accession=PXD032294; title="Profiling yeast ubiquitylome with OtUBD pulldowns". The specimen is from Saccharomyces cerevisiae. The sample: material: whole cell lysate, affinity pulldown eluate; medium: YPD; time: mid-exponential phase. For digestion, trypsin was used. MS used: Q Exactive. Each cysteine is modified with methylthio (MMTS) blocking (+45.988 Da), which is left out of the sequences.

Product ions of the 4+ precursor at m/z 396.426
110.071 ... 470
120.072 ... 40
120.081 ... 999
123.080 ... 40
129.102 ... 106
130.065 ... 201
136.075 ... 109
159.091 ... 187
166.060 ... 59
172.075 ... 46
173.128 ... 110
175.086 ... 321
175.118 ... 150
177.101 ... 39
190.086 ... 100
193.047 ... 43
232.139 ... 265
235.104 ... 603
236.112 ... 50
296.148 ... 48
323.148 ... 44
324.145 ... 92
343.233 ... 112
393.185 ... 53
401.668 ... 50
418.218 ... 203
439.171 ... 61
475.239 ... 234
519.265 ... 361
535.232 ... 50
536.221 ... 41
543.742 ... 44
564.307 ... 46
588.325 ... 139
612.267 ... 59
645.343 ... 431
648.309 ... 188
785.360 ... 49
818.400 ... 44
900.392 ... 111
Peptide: DFPHWDHETWGR, 99%
Modified residues: none
Formula: C73H91N21O20
Calculated mass: 1581.6749 Da
Matched intensity: 62%
Backbone bonds with an ion: 9 of 11
Protein's organism: Saccharomyces cerevisiae
Measured neutral mass: 1581.675 Da
Order not fixed by the main ion series: D1-P3
Peak identities:
ion	m/z
y1	175.12
y2	232.14
y3	418.22
y4	519.27
y5	648.31
y6	785.36
y6²⁺	393.19
y7	900.39
y8²⁺	543.74
y9²⁺	612.27
a2	235.10
internal-HW-CO	296.15
internal-HW	324.15
internal-HWD	439.17
internal-PHWD	536.22
immonium H	110.07
immonium F	120.08
immonium W	159.09